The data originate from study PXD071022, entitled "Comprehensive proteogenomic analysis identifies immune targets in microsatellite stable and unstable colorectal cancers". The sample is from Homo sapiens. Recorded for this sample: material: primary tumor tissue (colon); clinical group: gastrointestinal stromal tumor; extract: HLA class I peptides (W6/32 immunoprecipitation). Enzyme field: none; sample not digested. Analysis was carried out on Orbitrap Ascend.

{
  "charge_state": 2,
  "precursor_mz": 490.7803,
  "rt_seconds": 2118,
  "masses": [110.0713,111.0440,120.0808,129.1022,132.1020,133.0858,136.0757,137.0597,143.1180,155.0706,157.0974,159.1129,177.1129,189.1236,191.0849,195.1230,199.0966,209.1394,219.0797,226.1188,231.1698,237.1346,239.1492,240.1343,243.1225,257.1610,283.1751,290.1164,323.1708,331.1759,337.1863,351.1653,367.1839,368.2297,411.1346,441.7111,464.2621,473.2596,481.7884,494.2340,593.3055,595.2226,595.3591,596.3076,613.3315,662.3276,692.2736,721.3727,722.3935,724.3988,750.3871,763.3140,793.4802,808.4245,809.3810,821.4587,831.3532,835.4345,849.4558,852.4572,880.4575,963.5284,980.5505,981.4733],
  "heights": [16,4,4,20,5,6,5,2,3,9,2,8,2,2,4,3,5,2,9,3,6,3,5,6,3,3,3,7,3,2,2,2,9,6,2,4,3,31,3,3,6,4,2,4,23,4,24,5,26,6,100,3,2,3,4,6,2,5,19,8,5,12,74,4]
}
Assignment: KQEGAVHVL
Certainty: high
Modified residues: none; Precursor error: +1.0 ppm; Intensity explained: 58%; Bonds covered: 6 of 8; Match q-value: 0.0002; Source protein: Sorting nexin-14 (SNX14, Q9Y5W7); Organism: Homo sapiens; Precursor neutral mass: 979.546 Da; Order taken from the database: G4-V6
Labelled peaks: 132.1020 is y1 +L; 231.1698 is y2 +V; 368.2297 is y3 +H; 595.3591 is y6 +GAV; 724.3988 is y7 +E; 852.4572 is y8 +Q; 257.1610 is b2 +KQ; 613.3315 is b6; 750.3871 is b7 +H; 849.4558 is b8 +V; 835.4345 is y8-NH3; 239.1492 is b2-H2O; 240.1343 is b2-NH3; 596.3076 is b6-NH3; 367.1839 is b7-NH3²⁺; 722.3935 is a7; 821.4587 is a8; 980.5505 is prec; 110.0713 is H immonium